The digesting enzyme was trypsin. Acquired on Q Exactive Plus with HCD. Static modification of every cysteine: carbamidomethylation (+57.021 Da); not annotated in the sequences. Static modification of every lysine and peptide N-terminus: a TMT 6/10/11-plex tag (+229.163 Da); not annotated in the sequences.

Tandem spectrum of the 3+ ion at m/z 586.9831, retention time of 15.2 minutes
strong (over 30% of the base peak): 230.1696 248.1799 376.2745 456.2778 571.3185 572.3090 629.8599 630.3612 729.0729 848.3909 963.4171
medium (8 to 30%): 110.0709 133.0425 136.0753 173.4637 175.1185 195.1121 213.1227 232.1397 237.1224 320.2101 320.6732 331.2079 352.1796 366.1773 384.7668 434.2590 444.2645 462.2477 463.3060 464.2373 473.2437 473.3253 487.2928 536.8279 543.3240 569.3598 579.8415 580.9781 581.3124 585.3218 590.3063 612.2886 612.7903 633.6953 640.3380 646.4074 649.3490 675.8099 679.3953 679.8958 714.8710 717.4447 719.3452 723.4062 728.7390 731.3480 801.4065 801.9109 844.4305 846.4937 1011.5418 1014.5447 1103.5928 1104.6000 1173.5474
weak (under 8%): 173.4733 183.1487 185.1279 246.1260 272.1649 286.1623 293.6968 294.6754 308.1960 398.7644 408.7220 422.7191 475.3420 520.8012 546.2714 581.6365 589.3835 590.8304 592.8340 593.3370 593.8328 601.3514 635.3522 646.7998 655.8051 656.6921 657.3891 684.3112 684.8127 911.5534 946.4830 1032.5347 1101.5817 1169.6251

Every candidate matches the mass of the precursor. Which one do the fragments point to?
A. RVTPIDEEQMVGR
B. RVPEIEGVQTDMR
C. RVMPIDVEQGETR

A

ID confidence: confident, 99%
Annotation: 175.1185 [y1+]; 232.1397 [y2+]; 331.2079 [y3+]; 462.2477 [y4+]; 590.3063 [y5+]; 719.3452 [y6+]; 848.3909 [y7+]; 963.4171 [y8+]; 1173.5474 [y10+]; 293.6968 [b3++]; 398.7644 [b5++]; 911.5534 [b6+]; 456.2778 [b6++]; 520.8012 [b7++]; 1169.6251 [b8+]; 585.3218 [b8++]; 649.3490 [b9++]; 714.8710 [b10++]; 569.3598 [b3-NH3+]; 640.3380 [b9-H2O++]; 580.9781 [prec-H2O+++]; 581.3124 [prec-NH3+++]; 230.1696 [tag ion]